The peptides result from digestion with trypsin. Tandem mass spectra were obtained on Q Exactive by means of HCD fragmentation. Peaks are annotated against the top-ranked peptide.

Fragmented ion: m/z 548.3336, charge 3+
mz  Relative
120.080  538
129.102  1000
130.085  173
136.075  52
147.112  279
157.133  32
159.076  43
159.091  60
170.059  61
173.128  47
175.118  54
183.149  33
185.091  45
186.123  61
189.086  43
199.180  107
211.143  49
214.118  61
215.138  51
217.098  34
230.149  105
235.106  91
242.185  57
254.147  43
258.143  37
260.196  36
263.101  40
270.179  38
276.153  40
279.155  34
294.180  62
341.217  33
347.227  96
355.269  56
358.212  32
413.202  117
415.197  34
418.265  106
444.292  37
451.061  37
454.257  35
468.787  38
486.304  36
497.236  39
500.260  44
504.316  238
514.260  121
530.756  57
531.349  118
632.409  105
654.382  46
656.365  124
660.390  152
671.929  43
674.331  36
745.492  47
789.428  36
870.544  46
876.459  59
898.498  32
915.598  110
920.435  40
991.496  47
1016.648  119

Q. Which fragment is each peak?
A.
147.112  y1 +K
294.180  y2 +F
504.316  y4 +PL
632.409  y5 +K
745.492  y6 +I
915.598  y8 +GL
1016.648  y9 +T
671.929  y12^2 +NVI
415.197  b4
514.260  b5 +V
898.498  b9
129.102  y1-H2O
130.085  y1-NH3
486.304  y4-H2O
497.236  b5-NH3
358.212  internal PLF
120.080  F immonium

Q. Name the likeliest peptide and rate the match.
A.
#1 GDKNVITGLIKPLFK (confidence 0.99)
Probable co-eluting peptide: IKLPSLDSEEIASLK/3 at m/z 548.31, with b2 242.185, y2 260.196, y3 347.227, b3 355.269, y4 418.265, y5 531.349, y6 660.390, y7 789.428, y8 876.459, y9 991.496